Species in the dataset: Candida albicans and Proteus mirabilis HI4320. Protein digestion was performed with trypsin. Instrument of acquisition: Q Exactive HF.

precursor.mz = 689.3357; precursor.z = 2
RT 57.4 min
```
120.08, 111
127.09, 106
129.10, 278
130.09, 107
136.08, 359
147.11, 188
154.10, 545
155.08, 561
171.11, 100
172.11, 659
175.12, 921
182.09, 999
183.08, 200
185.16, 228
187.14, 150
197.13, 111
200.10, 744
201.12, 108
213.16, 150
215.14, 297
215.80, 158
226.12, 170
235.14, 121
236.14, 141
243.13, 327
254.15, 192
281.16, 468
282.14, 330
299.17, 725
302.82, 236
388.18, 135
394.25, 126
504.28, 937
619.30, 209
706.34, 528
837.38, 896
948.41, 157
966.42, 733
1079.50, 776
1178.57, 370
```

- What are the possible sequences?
  QAVLEMSDVTER
How sure: 99%

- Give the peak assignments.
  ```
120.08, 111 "unknown"
127.09, 106 "unknown"
129.10, 278 "unknown"
130.09, 107 "unknown"
136.08, 359 "unknown"
147.11, 188 "unknown"
154.10, 545 "unknown"
155.08, 561 "unknown"
171.11, 100 "internal-AV"
172.11, 659 "a2"
175.12, 921 "y1"
182.09, 999 "b2-H2O"
183.08, 200 "b2-NH3"
185.16, 228 "internal-VL-CO"
187.14, 150 "unknown"
197.13, 111 "unknown"
200.10, 744 "b2"
201.12, 108 "internal-VT"
213.16, 150 "internal-VL"
215.14, 297 "internal-LE-CO"
215.80, 158 "unknown"
226.12, 170 "unknown"
235.14, 121 "unknown"
236.14, 141 "unknown"
243.13, 327 "internal-LE"
254.15, 192 "unknown"
281.16, 468 "b3-H2O"
282.14, 330 "b3-NH3"
299.17, 725 "b3"
302.82, 236 "unknown"
388.18, 135 "y3-NH3"
394.25, 126 "b4-H2O"
504.28, 937 "y4"
619.30, 209 "y5"
706.34, 528 "y6"
837.38, 896 "y7"
948.41, 157 "y8-H2O"
966.42, 733 "y8"
1079.50, 776 "y9"
1178.57, 370 "y10"
```

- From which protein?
  Lon protease (lon, B4EU55, Proteus mirabilis), residues 181 to 192.

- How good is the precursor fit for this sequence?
  The m/z calculates to 689.3376, so the error is -2.7 ppm.